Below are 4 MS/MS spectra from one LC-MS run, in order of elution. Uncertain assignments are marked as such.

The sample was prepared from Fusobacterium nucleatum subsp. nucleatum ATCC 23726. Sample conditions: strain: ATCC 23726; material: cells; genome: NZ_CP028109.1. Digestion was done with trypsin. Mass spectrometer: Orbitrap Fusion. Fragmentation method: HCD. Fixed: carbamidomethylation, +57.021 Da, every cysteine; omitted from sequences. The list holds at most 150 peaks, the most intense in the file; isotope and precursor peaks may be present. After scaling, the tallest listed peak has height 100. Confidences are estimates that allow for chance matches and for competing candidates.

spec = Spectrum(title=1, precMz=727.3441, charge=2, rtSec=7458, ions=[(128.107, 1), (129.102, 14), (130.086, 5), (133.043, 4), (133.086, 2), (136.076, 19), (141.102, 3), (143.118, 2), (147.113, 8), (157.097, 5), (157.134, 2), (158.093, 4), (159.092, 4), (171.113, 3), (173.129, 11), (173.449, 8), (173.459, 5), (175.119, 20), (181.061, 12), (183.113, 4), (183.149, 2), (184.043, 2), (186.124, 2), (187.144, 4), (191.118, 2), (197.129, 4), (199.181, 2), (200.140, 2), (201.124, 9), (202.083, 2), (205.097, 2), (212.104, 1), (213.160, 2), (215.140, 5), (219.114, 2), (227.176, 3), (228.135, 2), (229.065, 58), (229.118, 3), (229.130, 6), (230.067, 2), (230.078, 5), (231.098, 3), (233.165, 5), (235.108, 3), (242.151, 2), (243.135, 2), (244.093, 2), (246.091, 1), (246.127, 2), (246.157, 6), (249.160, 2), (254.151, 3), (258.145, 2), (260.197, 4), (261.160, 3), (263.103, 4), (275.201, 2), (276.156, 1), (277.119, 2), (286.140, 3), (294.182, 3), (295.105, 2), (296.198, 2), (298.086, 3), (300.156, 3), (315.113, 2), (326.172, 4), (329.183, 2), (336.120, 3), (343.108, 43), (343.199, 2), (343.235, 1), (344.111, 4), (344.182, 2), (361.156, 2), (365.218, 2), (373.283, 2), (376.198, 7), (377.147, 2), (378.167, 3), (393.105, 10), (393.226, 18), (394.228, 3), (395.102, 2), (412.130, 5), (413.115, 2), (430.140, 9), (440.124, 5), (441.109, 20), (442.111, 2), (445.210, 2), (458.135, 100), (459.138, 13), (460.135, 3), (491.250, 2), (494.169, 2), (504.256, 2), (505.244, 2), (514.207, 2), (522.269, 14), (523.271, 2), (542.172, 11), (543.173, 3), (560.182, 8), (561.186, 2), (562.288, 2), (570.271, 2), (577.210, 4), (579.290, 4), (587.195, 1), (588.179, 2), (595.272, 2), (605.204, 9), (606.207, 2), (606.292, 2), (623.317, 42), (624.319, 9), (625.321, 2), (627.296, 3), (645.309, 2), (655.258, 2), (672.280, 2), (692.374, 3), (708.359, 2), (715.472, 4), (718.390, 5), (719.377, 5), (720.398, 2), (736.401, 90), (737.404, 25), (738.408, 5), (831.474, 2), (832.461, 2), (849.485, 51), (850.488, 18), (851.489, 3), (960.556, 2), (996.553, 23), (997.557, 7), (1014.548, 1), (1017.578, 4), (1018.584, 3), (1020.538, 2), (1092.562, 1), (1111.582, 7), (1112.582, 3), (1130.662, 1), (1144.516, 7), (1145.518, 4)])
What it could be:
1) MN(-17.03)NDFILTEFAR [favoured, 70%]
2) anything else [outside chance, 30%]
Fragment ions:
ion	m/z
y1-NH3	158.093
y1	175.119
int(LT-CO)	187.144
int(FA-CO)	191.118
int(LT-H2O)	197.129
int(IL-CO)	199.181
int(ND-CO)	202.083
int(LT)	215.140
int(FA)	219.114
int(IL)	227.176
b2	229.065
y2-NH3	229.130
b2 isotope	230.067
int(ND)	230.078
int(TE)	231.098
int(FI-CO)	233.165
int(DF-CO)	235.108
y2	246.157
int(FI)	261.160
int(DF)	263.103
int(EF)	277.119
a3	315.113
int(LTE-H2O)	326.172
b3	343.108
b3 isotope	344.111
int(LTE)	344.182
y3-NH3	376.198
int(NDF)	377.147
int(TEF)	378.167
y3	393.226
y3 isotope	394.228
a4	430.140
b4-H2O	440.124
b4-NH3	441.109
b4-NH3 isotope	442.111
b4	458.135
b4 isotope	459.138
int(LTEF)	491.250
y4-H2O	504.256
y4-NH3	505.244
y4	522.269
y4 isotope	523.271
a5	577.210
b5-H2O	587.195
b5-NH3	588.179
b5	605.204
b5 isotope	606.207
y5-NH3	606.292
y5	623.317
y5 isotope	624.319
y5 2nd isotope	625.321
y6-H2O	718.390
y6-NH3	719.377
y6	736.401
y6 isotope	737.404
y6 2nd isotope	738.408
y7-H2O	831.474
y7-NH3	832.461
y7	849.485
y7 isotope	850.488
y7 2nd isotope	851.489
y8	996.553
y8 isotope	997.557
y9	1111.582
y9 isotope	1112.582

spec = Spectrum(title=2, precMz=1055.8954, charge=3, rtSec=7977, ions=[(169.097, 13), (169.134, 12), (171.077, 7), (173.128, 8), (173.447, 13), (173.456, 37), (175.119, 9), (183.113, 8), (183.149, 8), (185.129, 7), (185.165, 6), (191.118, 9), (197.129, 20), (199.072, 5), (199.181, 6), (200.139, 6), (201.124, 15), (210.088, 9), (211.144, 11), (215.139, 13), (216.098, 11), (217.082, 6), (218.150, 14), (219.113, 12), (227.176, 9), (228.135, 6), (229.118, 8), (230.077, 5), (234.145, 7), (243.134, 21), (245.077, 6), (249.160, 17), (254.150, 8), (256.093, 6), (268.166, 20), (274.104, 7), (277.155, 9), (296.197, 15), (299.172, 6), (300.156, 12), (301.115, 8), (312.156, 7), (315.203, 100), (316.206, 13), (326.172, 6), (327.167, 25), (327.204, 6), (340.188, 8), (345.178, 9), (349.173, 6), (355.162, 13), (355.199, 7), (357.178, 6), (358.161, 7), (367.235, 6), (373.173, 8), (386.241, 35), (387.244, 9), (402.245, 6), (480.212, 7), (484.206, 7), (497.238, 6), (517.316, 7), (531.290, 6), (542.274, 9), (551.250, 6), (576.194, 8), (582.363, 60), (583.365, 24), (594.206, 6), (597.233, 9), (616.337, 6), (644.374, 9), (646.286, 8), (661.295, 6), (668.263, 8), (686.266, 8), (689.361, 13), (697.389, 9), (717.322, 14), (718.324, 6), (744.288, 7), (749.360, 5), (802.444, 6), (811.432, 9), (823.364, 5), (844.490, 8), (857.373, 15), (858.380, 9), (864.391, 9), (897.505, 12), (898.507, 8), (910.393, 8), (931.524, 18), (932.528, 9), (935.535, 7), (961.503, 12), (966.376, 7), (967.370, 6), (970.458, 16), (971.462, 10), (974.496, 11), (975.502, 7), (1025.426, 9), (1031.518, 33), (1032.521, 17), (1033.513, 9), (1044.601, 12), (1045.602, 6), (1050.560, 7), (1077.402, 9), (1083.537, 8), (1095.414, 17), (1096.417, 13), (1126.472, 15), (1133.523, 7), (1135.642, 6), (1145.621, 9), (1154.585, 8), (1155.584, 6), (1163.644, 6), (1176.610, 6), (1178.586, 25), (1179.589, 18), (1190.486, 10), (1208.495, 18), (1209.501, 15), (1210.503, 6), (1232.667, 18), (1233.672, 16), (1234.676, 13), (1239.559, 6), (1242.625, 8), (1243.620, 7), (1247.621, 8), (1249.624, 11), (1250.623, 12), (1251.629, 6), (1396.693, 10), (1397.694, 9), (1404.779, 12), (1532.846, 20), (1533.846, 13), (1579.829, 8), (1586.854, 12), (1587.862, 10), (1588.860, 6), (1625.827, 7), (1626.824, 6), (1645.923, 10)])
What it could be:
1) IYSEINPEYLIIEPTGVGMLSSIIENIR selected as M+2 [probable, 85%]
2) anything else [outside chance, 15%]
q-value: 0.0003
Taxon: Fusobacterium nucleatum
Order taken from the database: I1-Y2, S3-E13, P14-V17, G18-M19, S22-I23, N26-I27
Fragment ions:
ion	m/z
y1	175.119
a2	249.160
b2	277.155
y3	402.245
y4	531.290
y5	644.374
y7	844.490
y8	931.524
y8 isotope	932.528
y9	1044.601
y9 isotope	1045.602
y11	1232.667
y11 isotope	1233.672
y11 2nd isotope	1234.676
y15	1586.854
y15 isotope	1587.862
y15 2nd isotope	1588.860

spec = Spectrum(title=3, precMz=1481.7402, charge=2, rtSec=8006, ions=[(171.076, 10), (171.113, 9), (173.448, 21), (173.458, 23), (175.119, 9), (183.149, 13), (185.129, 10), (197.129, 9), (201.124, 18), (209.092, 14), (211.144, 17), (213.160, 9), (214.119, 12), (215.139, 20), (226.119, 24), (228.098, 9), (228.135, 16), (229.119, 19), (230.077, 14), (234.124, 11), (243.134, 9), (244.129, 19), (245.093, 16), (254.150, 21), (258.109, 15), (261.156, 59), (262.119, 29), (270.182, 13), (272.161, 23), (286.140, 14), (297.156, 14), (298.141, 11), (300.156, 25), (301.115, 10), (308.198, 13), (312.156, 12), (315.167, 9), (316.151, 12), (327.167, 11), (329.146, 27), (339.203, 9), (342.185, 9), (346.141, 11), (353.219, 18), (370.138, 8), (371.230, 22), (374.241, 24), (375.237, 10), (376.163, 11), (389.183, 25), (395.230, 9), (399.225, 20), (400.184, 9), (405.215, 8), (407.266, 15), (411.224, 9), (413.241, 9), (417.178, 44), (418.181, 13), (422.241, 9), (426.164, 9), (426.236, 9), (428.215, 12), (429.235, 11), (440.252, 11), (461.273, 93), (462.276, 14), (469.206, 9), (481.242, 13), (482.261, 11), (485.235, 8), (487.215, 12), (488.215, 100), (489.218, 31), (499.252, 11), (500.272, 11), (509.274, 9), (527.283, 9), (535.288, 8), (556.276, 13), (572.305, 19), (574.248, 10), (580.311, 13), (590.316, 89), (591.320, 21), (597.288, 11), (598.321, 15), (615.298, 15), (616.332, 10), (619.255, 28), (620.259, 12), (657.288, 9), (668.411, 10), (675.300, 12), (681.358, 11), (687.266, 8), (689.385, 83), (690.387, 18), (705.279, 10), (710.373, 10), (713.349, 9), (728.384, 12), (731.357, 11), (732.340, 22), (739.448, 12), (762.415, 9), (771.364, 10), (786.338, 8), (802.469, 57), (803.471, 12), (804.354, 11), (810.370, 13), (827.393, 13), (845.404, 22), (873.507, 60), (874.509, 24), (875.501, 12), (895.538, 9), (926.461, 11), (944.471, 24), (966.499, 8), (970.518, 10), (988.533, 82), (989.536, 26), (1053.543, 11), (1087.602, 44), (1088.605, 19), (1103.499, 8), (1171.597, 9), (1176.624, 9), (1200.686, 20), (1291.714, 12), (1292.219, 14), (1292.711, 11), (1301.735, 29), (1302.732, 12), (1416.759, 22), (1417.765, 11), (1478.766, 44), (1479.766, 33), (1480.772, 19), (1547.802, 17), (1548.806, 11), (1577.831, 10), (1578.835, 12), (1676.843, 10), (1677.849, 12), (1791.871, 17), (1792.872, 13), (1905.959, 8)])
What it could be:
1) VGLTSSAN(+0.98)NVNLDEMDTLVDALVESLNK [probable, 85%]
2) VGLTSSANN(+0.98)VNLDEMDTLVDALVESLNK [outside chance, 15%]
Localization is not certain.
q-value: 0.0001
Taxon: Fusobacterium nucleatum
Order taken from the database: V1-L3, S5-A7, N11-L12, N27-K28
Fragment ions under the best match:
ion	m/z
int(GL)	171.113
int(AL)	185.129
int(LT-H2O)	197.129
int(SL)	201.124
int(LV)	213.160
int(NV)	214.119
int(LT)	215.139
int(NL)	228.135
int(LD)	229.119
int(N(+0.98)N)	230.077
y2-NH3	244.129
int(GLT-H2O)	254.150
y2	261.156
b3	270.182
int(GLT)	272.161
int(VDA)	286.140
int(SLN-H2O)	297.156
int(VES-H2O)	298.141
int(DAL)	300.156
int(AN(+0.98)N)	301.115
int(SLN)	315.167
int(VES)	316.151
int(N(+0.98)NV)	329.146
b4-H2O	353.219
b4	371.230
y3	374.241
int(LVDA)	399.225
int(AN(+0.98)NV)	400.184
int(ALVE)	413.241
int(DTLV)	429.235
b5-H2O	440.252
y4	461.273
y4 isotope	462.276
b6-H2O	527.283
y5-H2O	572.305
y5	590.316
y5 isotope	591.320
b7-H2O	598.321
b7	616.332
y6	689.385
y6 isotope	690.387
b8-H2O	713.349
b8	731.357
y7	802.469
y7 isotope	803.471
b9-H2O	827.393
b9	845.404
y8	873.507
y8 isotope	874.509
b10-H2O	926.461
b10	944.471
y9-H2O	970.518
y9	988.533
y9 isotope	989.536
y10	1087.602
y10 isotope	1088.605
b12	1171.597
y11	1200.686
y12	1301.735
y12 isotope	1302.732
y13	1416.759
y13 isotope	1417.765
y14	1547.802
y14 isotope	1548.806
y15	1676.843
y15 isotope	1677.849
y16	1791.871
y16 isotope	1792.872

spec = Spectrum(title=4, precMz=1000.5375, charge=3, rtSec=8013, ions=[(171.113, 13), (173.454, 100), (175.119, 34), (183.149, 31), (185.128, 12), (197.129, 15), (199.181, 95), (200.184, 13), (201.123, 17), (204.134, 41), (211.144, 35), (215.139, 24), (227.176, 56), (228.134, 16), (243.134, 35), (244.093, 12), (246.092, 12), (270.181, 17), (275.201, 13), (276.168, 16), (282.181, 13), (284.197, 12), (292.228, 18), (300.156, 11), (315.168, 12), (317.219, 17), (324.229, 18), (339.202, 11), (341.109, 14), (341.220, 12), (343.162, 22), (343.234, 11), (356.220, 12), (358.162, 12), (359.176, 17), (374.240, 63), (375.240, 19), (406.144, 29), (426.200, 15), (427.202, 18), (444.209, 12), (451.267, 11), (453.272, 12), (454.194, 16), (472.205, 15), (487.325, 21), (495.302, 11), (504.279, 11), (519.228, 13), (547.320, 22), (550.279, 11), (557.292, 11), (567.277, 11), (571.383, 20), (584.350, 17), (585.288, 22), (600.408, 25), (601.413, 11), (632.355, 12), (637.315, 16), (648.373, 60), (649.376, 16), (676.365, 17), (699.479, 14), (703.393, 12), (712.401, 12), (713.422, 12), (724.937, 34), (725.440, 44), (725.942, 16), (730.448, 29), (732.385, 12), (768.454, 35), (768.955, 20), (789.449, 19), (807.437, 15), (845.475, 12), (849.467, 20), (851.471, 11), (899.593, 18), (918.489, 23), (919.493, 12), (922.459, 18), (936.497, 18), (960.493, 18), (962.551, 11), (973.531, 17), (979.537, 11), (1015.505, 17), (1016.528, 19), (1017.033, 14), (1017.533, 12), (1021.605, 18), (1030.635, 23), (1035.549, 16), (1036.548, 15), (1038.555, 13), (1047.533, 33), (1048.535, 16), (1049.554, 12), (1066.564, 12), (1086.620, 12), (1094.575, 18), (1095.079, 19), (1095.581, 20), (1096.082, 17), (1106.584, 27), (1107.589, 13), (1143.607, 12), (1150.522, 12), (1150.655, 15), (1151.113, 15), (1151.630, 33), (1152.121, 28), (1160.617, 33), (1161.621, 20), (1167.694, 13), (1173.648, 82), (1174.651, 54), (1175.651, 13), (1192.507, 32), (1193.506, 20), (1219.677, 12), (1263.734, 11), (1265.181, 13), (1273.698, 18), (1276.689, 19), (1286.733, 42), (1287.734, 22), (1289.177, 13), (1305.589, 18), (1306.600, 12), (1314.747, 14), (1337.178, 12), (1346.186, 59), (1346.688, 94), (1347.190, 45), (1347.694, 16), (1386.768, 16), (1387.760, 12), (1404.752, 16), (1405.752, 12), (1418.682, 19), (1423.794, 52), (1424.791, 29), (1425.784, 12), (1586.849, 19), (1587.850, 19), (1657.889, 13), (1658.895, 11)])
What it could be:
1) LLEDGGILGVITCAYHISLQDLIEVTR selected as M+1 [secure, 99%]
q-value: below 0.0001
Taxon: Fusobacterium nucleatum
Order taken from the database: D4-G6, G9-V10, I11-C13, E24-V25
Fragment ions:
ion	m/z
y1	175.119
a2	199.181
a2 isotope	200.184
b2	227.176
int(GGI)	228.134
int(LGV)	270.181
y2	276.168
int(GIL)	284.197
int(GGIL)	341.220
int(DGGI)	343.162
b3	356.220
int(LED)	358.162
int(SLQD)	444.209
int(HISL)	451.267
y4	504.279
a6	557.292
b6-H2O	567.277
b6	585.288
y12-H2O 2+	703.393
y12 2+	712.401
y6-NH3	713.422
y6	730.448
y7	845.475
y8	973.531
y17 2+	1016.528
y17 2+ isotope	1017.033
y17 2+ 2nd isotope	1017.533
y9	1086.620
y19 2+	1094.575
y19 2+ isotope	1095.079
y19 2+ 2nd isotope	1095.581
y19 2+ 3rd isotope	1096.082
y20 2+	1151.113
y10	1173.648
y10 isotope	1174.651
y10 2nd isotope	1175.651
y11	1286.733
y11 isotope	1287.734
y12	1423.794
y12 isotope	1424.791
y12 2nd isotope	1425.784
y13	1586.849
y13 isotope	1587.850
y14	1657.889
y14 isotope	1658.895